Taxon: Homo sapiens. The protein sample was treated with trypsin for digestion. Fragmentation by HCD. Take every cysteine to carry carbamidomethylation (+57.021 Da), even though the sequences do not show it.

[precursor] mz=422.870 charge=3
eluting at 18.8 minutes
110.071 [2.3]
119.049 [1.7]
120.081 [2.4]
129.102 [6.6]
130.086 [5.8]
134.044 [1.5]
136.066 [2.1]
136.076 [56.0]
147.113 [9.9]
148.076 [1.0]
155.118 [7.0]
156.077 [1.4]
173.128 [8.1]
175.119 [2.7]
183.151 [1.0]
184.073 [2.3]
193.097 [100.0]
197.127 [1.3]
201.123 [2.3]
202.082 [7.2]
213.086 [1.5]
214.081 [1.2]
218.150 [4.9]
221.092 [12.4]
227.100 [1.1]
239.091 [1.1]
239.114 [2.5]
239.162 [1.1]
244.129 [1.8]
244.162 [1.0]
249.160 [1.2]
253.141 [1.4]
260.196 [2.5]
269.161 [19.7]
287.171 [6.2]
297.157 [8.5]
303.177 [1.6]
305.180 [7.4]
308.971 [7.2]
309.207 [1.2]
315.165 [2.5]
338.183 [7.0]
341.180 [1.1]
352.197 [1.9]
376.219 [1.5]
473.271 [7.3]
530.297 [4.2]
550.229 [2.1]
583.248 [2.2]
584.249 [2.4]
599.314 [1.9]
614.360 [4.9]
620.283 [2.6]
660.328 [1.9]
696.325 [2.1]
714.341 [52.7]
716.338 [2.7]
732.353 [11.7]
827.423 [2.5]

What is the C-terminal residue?
Lysine (K).

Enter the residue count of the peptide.
14 residues in total.

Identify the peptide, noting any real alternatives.
GYGGSIDSGPASAK
Certainty: near certain, 99%

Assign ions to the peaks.
129.10: y1-18, 130.09: y1-17, 136.08: Y immonium, 147.11: y1, 184.07: internal-GGS-18, 193.10: a2, 201.12: y2-17, 202.08: internal-GGS, 218.15: y2, 221.09: b2, 287.17: y3-18, 305.18: y3, 315.17: internal-GGSI, 376.22: y4, 473.27: y5, 530.30: y6, 599.31: y7-18, 714.34: y8-18, 732.35: y8, 827.42: y9-18

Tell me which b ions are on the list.
b2.

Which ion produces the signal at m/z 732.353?
It is y8 at m/z 732.353: the last 8 residues (DSGPASAK), charge 1+.